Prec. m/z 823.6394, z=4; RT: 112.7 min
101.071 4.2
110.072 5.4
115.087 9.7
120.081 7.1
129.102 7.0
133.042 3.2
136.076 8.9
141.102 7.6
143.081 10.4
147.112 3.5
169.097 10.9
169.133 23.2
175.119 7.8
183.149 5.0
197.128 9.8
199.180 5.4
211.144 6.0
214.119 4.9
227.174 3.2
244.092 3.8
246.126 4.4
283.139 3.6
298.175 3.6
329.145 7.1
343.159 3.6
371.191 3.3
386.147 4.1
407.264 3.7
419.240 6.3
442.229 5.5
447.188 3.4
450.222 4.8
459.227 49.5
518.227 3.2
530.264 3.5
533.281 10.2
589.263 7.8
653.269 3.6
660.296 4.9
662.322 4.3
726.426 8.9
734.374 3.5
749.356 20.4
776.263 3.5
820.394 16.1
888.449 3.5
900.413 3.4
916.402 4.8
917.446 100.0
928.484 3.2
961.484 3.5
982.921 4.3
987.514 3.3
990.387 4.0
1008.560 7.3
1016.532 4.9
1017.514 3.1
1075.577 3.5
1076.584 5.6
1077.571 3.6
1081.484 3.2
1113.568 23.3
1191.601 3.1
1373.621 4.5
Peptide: AAADLM[+15.9949]AYC[+47.9847]EAHAKEDPLLTPVPASENPFR (70%); anything else (30%)
Neutral mass: 3290.528 Da
Interpreted peaks: {"917.446": "y8", "459.227": "y8++", "1113.568": "y10", "169.133": "internal PV-CO", "749.356": "y6", "820.394": "y7", "169.097": "internal PA", "143.081": "b2", "533.281": "y4", "197.128": "internal PV", "115.087": "a2", "136.076": "immonium Y", "175.119": "y1", "589.263": "b6", "141.102": "internal PA-CO", "329.145": "b4", "120.081": "immonium F", "419.240": "y3", "211.144": "internal PL", "442.229": "b5", "110.072": "immonium H", "199.180": "internal LL-CO", "183.149": "internal PL-CO", "214.119": "b3", "660.296": "b7", "450.222": "y8-H2O++", "662.322": "y5", "982.921": "b18++", "244.092": "internal EN", "298.175": "internal TPV", "447.188": "internal ADLM[+15.9949]", "900.413": "y8-NH3", "371.191": "internal AADL", "227.174": "internal LL"}

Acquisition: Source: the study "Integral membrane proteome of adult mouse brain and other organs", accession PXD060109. This sample is of Mus musculus origin. Experimental condition: genotype: wild type; material: forebrain; extract: integral membrane fraction (carbonate-extracted); time: adult. Peptides were generated by digestion with trypsin.